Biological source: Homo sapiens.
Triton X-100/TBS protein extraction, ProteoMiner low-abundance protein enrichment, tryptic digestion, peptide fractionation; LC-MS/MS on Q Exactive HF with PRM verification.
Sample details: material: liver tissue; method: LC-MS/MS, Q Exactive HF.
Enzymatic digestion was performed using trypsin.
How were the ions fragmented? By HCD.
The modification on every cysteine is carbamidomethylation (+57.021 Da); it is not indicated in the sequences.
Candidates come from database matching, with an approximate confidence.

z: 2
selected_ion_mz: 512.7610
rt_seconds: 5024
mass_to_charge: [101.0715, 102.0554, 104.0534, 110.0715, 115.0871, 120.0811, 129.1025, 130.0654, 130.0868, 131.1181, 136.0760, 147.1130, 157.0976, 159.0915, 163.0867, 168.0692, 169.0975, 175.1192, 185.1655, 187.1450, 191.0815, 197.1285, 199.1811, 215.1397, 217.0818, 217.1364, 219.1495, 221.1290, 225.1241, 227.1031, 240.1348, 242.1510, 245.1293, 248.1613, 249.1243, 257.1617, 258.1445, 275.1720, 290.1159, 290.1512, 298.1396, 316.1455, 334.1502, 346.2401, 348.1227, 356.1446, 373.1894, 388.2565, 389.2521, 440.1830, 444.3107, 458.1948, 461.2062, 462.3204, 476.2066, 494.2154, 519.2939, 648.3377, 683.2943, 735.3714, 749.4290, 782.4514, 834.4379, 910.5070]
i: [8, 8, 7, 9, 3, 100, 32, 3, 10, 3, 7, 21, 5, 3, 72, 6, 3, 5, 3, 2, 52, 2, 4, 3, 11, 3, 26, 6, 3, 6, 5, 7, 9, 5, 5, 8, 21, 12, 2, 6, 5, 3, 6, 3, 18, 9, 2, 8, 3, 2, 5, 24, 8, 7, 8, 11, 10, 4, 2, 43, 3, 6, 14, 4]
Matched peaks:
101.0715  imm(Q)
102.0554  imm(E)
104.0534  imm(M)
120.0811  imm(F)
129.1025  y1-H2O
130.0868  y1-NH3
147.1130  y1
163.0867  a1
191.0815  b1
217.0818  int SE
242.1510  int LQ
257.1617  y2-H2O
258.1445  y2-NH3
275.1720  y2
290.1512  b2
348.1227  int SEM
373.1894  int MLQ
388.2565  y3
461.2062  int SEML
519.2939  y4
648.3377  y5
735.3714  y6
834.4379  y7
Possible sequences: {"[Carbamyl]-FVSEMLQK": "high"}
Mods: carbamylation on the N-terminus | Elemental formula: C45H73N11O14S | Explained intensity: 68% | Bonds covered: 7 of 7 | Protein match: Guanine deaminase (GDA, Q9Y2T3) | Protein positions: 194-201 | Organism: Homo sapiens | Residues whose order the peaks leave open: none